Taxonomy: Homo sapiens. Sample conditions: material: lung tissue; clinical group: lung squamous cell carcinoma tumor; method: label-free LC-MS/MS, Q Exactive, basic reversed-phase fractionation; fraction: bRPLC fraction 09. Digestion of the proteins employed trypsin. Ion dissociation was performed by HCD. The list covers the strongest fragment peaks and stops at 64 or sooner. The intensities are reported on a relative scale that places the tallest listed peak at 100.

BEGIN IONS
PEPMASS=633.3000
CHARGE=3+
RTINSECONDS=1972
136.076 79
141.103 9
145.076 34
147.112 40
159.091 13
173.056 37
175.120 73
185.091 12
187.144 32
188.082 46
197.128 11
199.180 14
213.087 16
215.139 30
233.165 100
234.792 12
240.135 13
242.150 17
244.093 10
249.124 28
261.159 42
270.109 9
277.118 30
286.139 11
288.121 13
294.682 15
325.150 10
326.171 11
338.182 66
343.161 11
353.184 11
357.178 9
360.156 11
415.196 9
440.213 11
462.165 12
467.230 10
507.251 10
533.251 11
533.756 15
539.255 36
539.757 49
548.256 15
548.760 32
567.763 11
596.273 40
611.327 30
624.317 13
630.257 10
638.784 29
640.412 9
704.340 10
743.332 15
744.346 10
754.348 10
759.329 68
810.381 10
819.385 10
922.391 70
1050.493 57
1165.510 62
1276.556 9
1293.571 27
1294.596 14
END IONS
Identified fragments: y1 175.12, y2 338.18, y3 467.23, y4 596.27, y5 759.33, y6 922.39, y7 1050.49, y8 1165.51, y12^2 819.39, b2 261.16, y9-18 1276.56, y9-18^2 638.78, y12-18^2 810.38, a2 233.17, int TL-28 187.14, int TL-18 197.13, int TL 215.14, int FE-28 249.12, int FE 277.12, immonium Y 136.08
Proposed sequence: IFETLQ(+0.98)DKYYEEYR
Confidence: 0.70
Close rivals: IFETLQDKYYEEYR selected as M+1 [0.30]
The extra dalton could be deamidation or an isotope peak.
Observed mass: 1896.878 Da